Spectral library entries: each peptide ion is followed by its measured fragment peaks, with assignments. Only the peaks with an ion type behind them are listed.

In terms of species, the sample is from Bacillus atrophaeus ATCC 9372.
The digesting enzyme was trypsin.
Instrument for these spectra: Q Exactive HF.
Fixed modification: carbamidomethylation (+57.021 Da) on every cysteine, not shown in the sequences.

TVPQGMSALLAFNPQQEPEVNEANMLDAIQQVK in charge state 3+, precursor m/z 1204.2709
> 283.139 10 "int(PQG)"
> 326.172 15 "int(PEV)"
> 354.177 32 "int(PQQ)"
> 374.242 17 "y3"
> 414.180 24 "int(PQGM)"
> 483.219 43 "int(PQQE)"
> 485.271 15 "y4-17"
> 502.297 40 "y4"
> 572.251 16 "int(PQGMSA)"
> 597.264 23 "b6-17"
> 615.380 14 "y5"
> 754.350 13 "b8-18"
> 801.442 38 "y7"
> 867.447 37 "b9-18"
> 885.433 11 "b9"
> 899.952 29 "y16(2+)"
> 914.533 34 "y8"
> 980.524 26 "b10-18"
> 981.508 11 "b10-17"
> 998.523 18 "b10"
> 1045.575 22 "y9"
> 1051.552 22 "b11-18"
> 1052.539 16 "b11-17"
> 1069.554 10 "b11"
> 1132.548 15 "y20-17(2+)"
> 1141.062 31 "y20(2+)"
> 1141.557 52 "y20(2+) isotope"
> 1159.613 33 "y10"
> 1198.618 17 "b12-18"
> 1216.630 11 "b12"
> 1230.650 38 "y11"
> 1330.662 11 "b13"
> 1359.683 21 "y12"
> 1363.695 19 "y24(2+)"
> 1473.733 49 "y13"
> 1572.781 15 "y14"
> 1798.905 100 "y16"
> 1910.891 11 "y17-17"
> 1927.945 17 "y17"
Estimated probability: 0.98

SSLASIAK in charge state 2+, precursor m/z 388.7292
> 60.045 16 "a1"
> 84.081 16 "immonium K-17"
> 86.097 100 "immonium L/I"
> 129.102 16 "y1-18"
> 130.086 5 "y1-17"
> 147.076 22 "a2"
> 147.113 11 "y1"
> 175.071 15 "b2"
> 201.123 5 "y2-17"
> 218.150 12 "y2"
> 270.145 5 "b3-18"
> 331.232 4 "y3"
> 343.198 4 "int(ASIA)"
> 418.264 10 "y4"
> 489.302 17 "y5"
> 602.384 7 "y6"
Estimated probability: 0.99

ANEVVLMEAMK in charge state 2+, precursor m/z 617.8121
> 86.097 67 "immonium L/I"
> 102.055 11 "immonium E"
> 129.102 43 "y1-18"
> 130.086 11 "y1-17"
> 147.112 22 "y1"
> 158.092 8 "a2"
> 169.061 29 "b2-17"
> 185.165 6 "int(VL-28)"
> 186.087 69 "b2"
> 201.123 15 "int(EV-28)"
> 213.159 6 "int(VL)"
> 229.118 11 "int(EV)"
> 244.092 17 "int(NE)"
> 278.153 12 "y2"
> 298.103 31 "b3-17"
> 315.129 67 "b3"
> 328.184 7 "int(EVV)"
> 332.127 14 "int(MEA)"
> 343.162 8 "int(NEV)"
> 349.190 28 "y3"
> 374.172 7 "int(LME)"
> 386.201 8 "a4"
> 397.171 20 "b4-17"
> 414.197 16 "b4"
> 445.208 5 "int(LMEA)"
> 478.231 26 "y4"
> 609.273 43 "y5"
> 722.357 64 "y6"
> 821.424 100 "y7"
> 920.492 36 "y8"
> 1049.524 20 "y9"
Estimated probability: 0.99